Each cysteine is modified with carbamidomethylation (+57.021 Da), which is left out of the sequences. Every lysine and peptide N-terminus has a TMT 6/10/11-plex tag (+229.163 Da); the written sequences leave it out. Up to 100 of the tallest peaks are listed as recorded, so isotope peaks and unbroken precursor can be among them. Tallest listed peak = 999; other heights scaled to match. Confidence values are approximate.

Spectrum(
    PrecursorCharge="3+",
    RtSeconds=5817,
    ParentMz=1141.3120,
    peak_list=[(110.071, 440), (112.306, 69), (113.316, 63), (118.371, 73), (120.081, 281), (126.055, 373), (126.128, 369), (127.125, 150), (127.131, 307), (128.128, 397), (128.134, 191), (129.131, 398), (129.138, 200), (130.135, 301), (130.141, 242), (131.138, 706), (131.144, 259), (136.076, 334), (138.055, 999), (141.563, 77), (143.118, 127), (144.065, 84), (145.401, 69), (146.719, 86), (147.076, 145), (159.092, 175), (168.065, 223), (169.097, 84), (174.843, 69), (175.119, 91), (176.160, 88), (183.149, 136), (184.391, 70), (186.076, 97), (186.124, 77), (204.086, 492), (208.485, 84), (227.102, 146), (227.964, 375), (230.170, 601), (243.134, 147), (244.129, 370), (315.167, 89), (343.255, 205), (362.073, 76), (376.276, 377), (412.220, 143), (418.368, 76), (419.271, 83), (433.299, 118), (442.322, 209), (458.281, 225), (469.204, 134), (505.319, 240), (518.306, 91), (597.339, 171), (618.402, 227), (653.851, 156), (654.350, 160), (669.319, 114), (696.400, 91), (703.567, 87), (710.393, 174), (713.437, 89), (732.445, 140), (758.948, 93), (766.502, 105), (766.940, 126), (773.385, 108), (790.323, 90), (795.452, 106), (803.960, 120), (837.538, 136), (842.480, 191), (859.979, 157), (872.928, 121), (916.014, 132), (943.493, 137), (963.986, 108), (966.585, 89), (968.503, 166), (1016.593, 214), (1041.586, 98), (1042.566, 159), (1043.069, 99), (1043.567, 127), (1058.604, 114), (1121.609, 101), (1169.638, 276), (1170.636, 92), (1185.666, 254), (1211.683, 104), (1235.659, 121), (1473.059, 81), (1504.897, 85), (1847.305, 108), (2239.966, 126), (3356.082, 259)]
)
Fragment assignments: 376.276 = y1, 433.299 = y2, 732.445 = y5, 1016.593 = y8, 343.255 = b1, 442.322 = b2, 766.502 = b6, 837.538 = b7, 966.585 = b8, 1211.683 = b11, 230.170 = cleaved tag, 126.128 = reporter, 127.125 = reporter, 127.131 = reporter, 128.128 = reporter, 128.134 = reporter, 129.131 = reporter, 129.138 = reporter, 130.135 = reporter, 130.141 = reporter, 131.138 = reporter, 131.144 = reporter
Putative IDs:
* LVPGGLAESTGLLAVNDEVIEVNGIEVAGK, 0.90
Mods: only the fixed ones
Formula: C146[13C]8H259N35[15N]2O49
Calculated monoisotopic mass: 3420.9121 Da
Share of listed intensity explained: 32%
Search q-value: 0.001
Protein: LD29223p (par-6, O97111)
Taxon: Drosophila melanogaster
Measured neutral mass: 3420.914 Da
Order not fixed by the main ion series: P3-L6, S9-G11, L12-V22, N23-I25, E26-A28

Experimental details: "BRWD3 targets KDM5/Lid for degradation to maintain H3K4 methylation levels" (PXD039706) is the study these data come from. Sample source (organism): Drosophila melanogaster. Experimental condition: material: embryos; time: 18-24 h after egg laying; extract: anti-HA immunoprecipitation; mixed conditions: BRWD3-HA IP and Oregon-R control IP, 3 replicates each. The enzyme used for digestion was trypsin. The fragmentation method was HCD, and the measurements were made on Orbitrap Fusion.